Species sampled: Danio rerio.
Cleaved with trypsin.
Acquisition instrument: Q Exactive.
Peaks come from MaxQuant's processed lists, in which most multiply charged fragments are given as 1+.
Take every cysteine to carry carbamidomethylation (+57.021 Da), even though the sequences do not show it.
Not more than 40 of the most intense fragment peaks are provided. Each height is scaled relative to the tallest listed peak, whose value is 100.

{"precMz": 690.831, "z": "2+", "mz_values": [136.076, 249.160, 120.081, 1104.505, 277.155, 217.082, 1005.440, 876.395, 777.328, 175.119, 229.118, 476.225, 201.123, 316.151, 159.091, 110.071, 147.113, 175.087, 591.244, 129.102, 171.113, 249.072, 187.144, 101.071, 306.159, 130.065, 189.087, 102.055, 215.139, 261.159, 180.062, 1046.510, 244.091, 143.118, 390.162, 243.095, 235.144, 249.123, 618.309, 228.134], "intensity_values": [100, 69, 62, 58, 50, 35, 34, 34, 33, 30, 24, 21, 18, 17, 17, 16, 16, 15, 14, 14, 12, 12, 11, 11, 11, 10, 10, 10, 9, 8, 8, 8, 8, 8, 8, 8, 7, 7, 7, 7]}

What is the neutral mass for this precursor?
1379.647 Da. Working: subtract the proton mass 1.00728 from the m/z, then multiply by 2.

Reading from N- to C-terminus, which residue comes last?
Arginine, R.

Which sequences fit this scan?
LYVEVWDWDR
Confidence in the match: 99%

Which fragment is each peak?
102.055	Imm-E
136.076	Imm-Y
159.091	Imm-W
175.119	y1
201.123	VE-28 internal
229.118	VE internal
249.160	a2
277.155	b2
476.225	y3
591.244	y4
777.328	y5
876.395	y6
1005.440	y7
1104.505	y8

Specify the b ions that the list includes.
b2.

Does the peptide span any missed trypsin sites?
No.

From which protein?
Protein kinase C (prkcba, Q7T2C5), residues 236 to 245.